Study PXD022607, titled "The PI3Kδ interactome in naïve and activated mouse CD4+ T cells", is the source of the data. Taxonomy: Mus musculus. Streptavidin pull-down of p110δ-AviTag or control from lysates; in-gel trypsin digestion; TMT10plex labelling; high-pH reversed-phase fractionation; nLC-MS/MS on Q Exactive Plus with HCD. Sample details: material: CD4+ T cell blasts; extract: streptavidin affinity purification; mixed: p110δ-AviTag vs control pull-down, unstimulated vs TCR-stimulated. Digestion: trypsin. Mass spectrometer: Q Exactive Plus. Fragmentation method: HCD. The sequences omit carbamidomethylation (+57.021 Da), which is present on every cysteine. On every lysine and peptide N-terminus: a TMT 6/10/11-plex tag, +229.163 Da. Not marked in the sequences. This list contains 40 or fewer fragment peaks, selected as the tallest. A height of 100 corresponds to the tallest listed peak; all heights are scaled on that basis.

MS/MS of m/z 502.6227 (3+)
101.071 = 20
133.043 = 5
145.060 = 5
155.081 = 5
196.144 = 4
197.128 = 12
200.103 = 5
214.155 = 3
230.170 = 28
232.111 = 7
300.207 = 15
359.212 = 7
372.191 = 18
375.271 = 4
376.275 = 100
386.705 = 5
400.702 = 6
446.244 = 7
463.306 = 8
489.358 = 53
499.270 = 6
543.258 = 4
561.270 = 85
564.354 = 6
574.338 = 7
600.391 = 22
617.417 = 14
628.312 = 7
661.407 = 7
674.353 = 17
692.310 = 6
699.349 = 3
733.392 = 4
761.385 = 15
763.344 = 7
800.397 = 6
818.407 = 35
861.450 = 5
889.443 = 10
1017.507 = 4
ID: ESDLSGAQIK (near certain)
Modified residues: only the fixed ones
Molecular formula: C59[13C]8H114N14[15N]2O22
Monoisotopic mass: 1504.8503 Da
Error: -2.7 ppm
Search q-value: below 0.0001
Taxon: Mus musculus
Measured neutral mass: 1504.846 Da
Residues the ladder does not order: none
Annotation:
| m/z | ion |
|---|---|
| 376.275 | y1+ |
| 489.358 | y2+ |
| 617.417 | y3+ |
| 359.212 | b1+ |
| 446.244 | b2+ |
| 561.270 | b3+ |
| 674.353 | b4+ |
| 761.385 | b5+ |
| 818.407 | b6+ |
| 889.443 | b7+ |
| 1017.507 | b8+ |
| 600.391 | y3-NH3+ |
| 543.258 | b3-H2O+ |
| 800.397 | b6-H2O+ |
| 733.392 | a5+ |
| 861.450 | a7+ |
| 145.060 | int. SG |
| 200.103 | int. AQ |
| 101.071 | imm. Q |
| 230.170 | whole tag |